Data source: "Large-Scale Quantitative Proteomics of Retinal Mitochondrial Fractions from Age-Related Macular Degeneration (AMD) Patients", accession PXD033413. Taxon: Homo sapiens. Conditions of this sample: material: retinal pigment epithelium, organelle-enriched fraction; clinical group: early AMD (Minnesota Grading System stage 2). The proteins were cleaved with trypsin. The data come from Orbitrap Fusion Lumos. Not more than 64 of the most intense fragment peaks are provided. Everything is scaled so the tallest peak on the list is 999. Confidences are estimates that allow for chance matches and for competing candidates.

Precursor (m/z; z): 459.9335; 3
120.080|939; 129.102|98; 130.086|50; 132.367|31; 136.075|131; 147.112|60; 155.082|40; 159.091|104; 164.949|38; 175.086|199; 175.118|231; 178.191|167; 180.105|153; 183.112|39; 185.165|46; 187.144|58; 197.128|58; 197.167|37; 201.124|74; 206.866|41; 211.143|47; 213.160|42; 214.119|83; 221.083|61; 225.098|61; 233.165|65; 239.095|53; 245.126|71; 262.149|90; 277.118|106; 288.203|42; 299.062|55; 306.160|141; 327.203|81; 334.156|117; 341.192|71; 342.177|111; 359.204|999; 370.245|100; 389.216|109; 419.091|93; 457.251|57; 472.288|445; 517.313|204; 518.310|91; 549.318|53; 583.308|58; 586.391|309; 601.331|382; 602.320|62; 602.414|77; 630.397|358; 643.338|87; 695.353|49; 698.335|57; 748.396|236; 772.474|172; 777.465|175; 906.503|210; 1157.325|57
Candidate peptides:
* KLQFLFELPSR, secure
PTMs: none
Backbone bonds with an ion: 8 of 10
Source protein: Vacuolar protein sorting-associated protein 51 homolog (VPS51, Q9UID3)
Protein positions: 176-186
Observed mass: 1376.779 Da
Residues whose order the peaks leave open: K1-Q3
Marked peaks: 175.118 y1; 262.149 y2; 359.204 y3; 180.105 y3 2+; 472.288 y4; 601.331 y5; 748.396 y6; 370.245 b3; 517.313 b4; 630.397 b5; 777.465 b6; 906.503 b7; 245.126 y2-NH3; 341.192 y3-H2O; 342.177 y3-NH3; 211.143 int. LP; 277.118 int. FE; 389.216 int. LQF; 120.080 immonium F